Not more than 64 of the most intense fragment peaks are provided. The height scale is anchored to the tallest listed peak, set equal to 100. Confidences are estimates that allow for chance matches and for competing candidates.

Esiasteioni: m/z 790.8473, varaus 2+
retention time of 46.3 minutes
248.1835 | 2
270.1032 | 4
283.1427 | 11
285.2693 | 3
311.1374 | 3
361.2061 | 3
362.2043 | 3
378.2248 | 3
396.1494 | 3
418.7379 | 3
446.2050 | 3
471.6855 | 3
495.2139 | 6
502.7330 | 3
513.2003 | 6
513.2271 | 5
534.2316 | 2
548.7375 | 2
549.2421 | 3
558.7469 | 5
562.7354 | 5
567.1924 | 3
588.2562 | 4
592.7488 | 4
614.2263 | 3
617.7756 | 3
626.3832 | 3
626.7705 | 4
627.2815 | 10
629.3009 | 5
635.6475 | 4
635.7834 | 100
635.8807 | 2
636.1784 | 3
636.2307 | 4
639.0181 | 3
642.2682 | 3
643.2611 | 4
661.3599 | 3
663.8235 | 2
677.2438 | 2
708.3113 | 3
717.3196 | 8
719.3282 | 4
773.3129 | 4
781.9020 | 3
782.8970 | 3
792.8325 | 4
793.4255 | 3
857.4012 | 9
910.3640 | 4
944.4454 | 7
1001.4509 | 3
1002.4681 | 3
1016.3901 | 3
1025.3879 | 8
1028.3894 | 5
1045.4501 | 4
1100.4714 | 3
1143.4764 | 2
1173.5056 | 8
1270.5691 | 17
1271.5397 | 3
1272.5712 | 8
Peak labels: 361.2061: y(3) +DVK, 629.3009: y(5) +MH, 857.4012: y(7) +VE, 944.4454: y(8) +S, 1001.4509: y(9) +G, 558.7469: y(10)²⁺ +D, 1173.5056: y(11) +G, 1270.5691: y(12) +P, 635.7834: y(12)²⁺, 717.3196: y(13)²⁺ +Y, 311.1374: b(2) +FY, 627.2815: y(12)-NH3²⁺, 708.3113: y(13)-H2O²⁺, 283.1427: a(2), 513.2271: PGDGSV internal
Best hit: FYPGDGSVEMHDVK (confidence 0.99)
Modifications: none | Calculated monoisotopic mass: 1579.6977 Da | Precursor error: -11.2 ppm | Intensity explained: 54% | Cleavages seen: 9 of 13 | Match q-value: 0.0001 | Neutral mass: 1579.680 Da | Residues the ladder does not order: V8-E9, M10-H11, D12-K14

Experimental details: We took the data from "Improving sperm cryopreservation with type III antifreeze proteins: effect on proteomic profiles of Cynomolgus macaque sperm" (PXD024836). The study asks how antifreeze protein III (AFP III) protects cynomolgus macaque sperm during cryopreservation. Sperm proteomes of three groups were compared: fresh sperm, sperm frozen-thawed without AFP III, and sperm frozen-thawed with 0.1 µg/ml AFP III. Conditions of this sample: organism: Macaca fascicularis; material: sperm. Digestion enzyme: trypsin. Acquisition instrument: timsTOF Pro.